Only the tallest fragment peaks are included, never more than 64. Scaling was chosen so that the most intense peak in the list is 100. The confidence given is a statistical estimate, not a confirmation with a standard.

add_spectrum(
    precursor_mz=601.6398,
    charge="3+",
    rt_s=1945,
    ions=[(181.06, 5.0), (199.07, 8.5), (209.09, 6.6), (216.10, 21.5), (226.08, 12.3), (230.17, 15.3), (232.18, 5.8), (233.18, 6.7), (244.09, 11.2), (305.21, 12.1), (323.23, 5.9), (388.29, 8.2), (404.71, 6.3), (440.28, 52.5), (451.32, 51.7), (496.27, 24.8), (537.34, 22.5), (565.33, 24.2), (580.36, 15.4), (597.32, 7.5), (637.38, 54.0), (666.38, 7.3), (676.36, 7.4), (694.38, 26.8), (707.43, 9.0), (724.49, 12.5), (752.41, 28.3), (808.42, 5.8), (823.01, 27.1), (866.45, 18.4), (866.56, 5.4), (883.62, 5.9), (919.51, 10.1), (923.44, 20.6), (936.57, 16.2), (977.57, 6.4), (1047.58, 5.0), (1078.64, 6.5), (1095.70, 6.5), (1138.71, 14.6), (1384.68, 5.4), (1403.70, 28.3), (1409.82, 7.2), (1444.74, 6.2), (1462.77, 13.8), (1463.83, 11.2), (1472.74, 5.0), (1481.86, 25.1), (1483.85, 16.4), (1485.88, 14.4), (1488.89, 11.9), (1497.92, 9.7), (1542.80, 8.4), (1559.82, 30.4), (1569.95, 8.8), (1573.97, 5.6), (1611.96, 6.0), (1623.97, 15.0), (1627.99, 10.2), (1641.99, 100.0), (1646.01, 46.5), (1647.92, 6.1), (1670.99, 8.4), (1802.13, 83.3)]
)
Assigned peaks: y1 +K(tmtpro) 451.32, y2 +E 580.36, y3 +G 637.38, y4 +D 752.41, y5 +N 866.45, b4 808.42, cleaved tag 305.21
Best match: (tmtpro)-NEPYENDGEK(tmtpro)
Reliability: 0.99
Alternative assignments: none
Molecular formula: C65[13C]14H121N15[15N]4O28; Error: -0.2 ppm; Matched intensity: 17%; Cleavages seen: 6 of 9; Organism: Rattus norvegicus; Measured neutral mass: 1801.898 Da; Residues whose order the peaks leave open: N1-Y4

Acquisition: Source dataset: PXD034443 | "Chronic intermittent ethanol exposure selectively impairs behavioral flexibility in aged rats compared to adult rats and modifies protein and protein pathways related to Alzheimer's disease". Taxon: Rattus norvegicus. The sample: material: hippocampus; time: young adult (8 weeks old at start); tmt mix: ethanol gavage and water gavage rats; fraction: 12. Enzyme used for proteolysis: trypsin. MS instrument: Q Exactive HF.